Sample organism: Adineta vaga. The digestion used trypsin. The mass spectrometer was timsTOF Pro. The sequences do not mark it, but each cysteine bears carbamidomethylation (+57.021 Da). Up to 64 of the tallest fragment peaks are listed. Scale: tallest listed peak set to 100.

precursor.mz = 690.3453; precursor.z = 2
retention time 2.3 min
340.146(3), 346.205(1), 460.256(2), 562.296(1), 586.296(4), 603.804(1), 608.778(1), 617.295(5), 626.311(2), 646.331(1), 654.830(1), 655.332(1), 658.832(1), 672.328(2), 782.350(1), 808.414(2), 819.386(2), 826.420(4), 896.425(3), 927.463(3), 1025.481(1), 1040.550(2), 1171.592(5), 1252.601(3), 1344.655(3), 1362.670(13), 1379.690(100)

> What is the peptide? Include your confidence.
AHMLTHQTNAQK, very strong

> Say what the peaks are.
mz,ion
346.205,y3+
460.256,y4+
826.420,y7+
927.463,y8+
1040.550,y9+
1171.592,y10+
586.296,y10++
654.830,y11++
340.146,b3+
819.386,b7+
617.295,b11++
672.328,y6-NH3+
808.414,y7-H2O+
608.778,b11-NH3++
1379.690,p+
655.332,y11++ M+1

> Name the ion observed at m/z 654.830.
It is y11++ at m/z 654.830: the last 11 residues (HMLTHQTNAQK), charge 2+.

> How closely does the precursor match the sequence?
Compared with the calculated m/z (690.3461), the error amounts to -1.1 ppm.

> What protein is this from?
C2H2-type domain-containing protein (XAT740_LOCUS4440, A0A813V296, Adineta ricciae), residues 266 to 277 (other genes whose proteins hold it: 6).

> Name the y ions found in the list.
y3, y4, y7, y8, y9, y10 and y11.